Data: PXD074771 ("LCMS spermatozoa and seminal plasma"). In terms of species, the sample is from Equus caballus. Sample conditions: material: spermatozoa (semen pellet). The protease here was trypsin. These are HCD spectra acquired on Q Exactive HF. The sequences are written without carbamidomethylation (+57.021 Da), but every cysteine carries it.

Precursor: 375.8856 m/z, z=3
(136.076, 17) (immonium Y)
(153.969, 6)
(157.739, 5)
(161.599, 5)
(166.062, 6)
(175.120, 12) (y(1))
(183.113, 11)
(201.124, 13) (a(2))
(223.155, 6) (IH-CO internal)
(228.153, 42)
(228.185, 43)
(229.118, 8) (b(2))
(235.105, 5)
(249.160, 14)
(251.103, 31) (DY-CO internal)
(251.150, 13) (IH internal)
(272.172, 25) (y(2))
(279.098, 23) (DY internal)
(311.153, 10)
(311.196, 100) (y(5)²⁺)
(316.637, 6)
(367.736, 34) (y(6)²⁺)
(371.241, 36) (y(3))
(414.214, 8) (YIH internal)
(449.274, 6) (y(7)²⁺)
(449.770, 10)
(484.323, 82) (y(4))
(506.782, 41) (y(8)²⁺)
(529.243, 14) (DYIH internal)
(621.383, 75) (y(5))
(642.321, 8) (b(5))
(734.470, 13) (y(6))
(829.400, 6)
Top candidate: LDYIHIVPR (very strong)
Elemental formula: C53H84N14O13; Theoretical neutral mass: 1124.6342 Da; Precursor error: +0.7 ppm; Explained intensity: 77%; Cleavages seen: 8 of 8; From protein: Doublecortin domain containing 2C (DCDC2C, A0A3Q2HP40); Taxon: Equus caballus